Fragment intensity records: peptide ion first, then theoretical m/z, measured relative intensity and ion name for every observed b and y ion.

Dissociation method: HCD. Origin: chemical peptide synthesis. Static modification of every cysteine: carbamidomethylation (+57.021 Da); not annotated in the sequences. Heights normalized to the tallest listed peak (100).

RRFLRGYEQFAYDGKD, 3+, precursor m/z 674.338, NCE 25
mass 134.0448; y 10; assignment y1 / mass 262.1397; y 12; assignment y2 / mass 319.1612; y 56; assignment y3 / mass 365.2352; y 6; assignment b5 2+ / mass 434.1881; y 8; assignment y4
mass 539.7989; y 11; assignment b8 2+ / mass 603.8282; y 8; assignment b9 2+ / mass 677.3624; y 7; assignment b10 2+ / mass 712.8809; y 15; assignment b11 2+ / mass 794.4126; y 26; assignment b12 2+
mass 851.9261; y 100; assignment b13 2+ / mass 880.4368; y 41; assignment b14 2+

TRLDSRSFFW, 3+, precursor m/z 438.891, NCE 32
mass 205.0972; y 53; assignment y1 / mass 258.1561; y 8; assignment b2 / mass 352.1656; y 5; assignment y2 / mass 365.2037; y 37; assignment b6 2+ / mass 371.2401; y 2; assignment b3
mass 408.7198; y 59; assignment b7 2+ / mass 482.2540; y 100; assignment b8 2+ / mass 486.2671; y 70; assignment b4 / mass 555.7881; y 54; assignment b9 2+ / mass 573.2991; y 3; assignment b5
mass 963.5007; y 8; assignment b8

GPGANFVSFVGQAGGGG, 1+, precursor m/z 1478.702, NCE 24
mass 503.2209; y 9; assignment y7 / mass 602.2892; y 14; assignment y8 / mass 643.3198; y 16; assignment b7 / mass 730.3519; y 10; assignment b8 / mass 749.3577; y 21; assignment y9
mass 836.3897; y 59; assignment y10 / mass 877.4203; y 32; assignment b9 / mass 976.4887; y 100; assignment b10 / mass 1033.5101; y 19; assignment b11 / mass 1082.5265; y 11; assignment y12
mass 1161.5687; y 48; assignment b12 / mass 1232.6058; y 61; assignment b13 / mass 1289.6273; y 24; assignment b14 / mass 1346.6488; y 17; assignment b15 / mass 1403.6703; y 15; assignment b16

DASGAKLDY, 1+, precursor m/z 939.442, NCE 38
mass 182.0812; y 8; assignment y1 / mass 187.0713; y 78; assignment b2 / mass 274.1034; y 25; assignment b3 / mass 297.1081; y 14; assignment y2 / mass 331.1248; y 100; assignment b4
mass 402.1619; y 82; assignment b5 / mass 410.1922; y 3; assignment y3 / mass 530.2569; y 8; assignment b6 / mass 538.2871; y 39; assignment y4 / mass 609.3243; y 3; assignment y5
mass 643.3409; y 56; assignment b7 / mass 666.3457; y 4; assignment y6 / mass 758.3679; y 19; assignment b8